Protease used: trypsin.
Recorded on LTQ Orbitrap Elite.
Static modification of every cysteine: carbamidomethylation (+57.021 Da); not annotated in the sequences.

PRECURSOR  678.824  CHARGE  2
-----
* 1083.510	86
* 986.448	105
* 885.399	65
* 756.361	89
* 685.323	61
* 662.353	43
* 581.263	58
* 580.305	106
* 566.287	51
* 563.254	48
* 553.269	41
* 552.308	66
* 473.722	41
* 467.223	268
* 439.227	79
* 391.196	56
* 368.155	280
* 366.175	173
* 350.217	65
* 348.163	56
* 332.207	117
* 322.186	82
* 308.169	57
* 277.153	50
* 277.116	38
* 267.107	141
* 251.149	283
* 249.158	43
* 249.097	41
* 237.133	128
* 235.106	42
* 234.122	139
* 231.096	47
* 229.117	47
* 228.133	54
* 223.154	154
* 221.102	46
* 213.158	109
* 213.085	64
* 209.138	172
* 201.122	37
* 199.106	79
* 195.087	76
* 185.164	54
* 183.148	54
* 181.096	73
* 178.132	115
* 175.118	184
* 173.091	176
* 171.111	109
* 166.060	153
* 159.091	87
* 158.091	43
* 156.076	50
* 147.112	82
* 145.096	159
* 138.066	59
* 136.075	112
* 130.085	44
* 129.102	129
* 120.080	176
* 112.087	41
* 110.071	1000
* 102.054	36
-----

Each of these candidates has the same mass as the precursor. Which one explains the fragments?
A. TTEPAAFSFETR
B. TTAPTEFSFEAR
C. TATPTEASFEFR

Option C.

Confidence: very strong
What each peak is: 175.118 is y1+, 322.186 is y2+, 685.323 is y5+, 756.361 is y6+, 885.399 is y7+, 986.448 is y8+, 1083.510 is y9+, 173.091 is b2+, 158.091 is y1-NH3+, 581.263 is y4-NH3+, 145.096 is a2+, 102.054 is Imm-E, 112.087 is Imm-R-NH3, 120.080 is Imm-F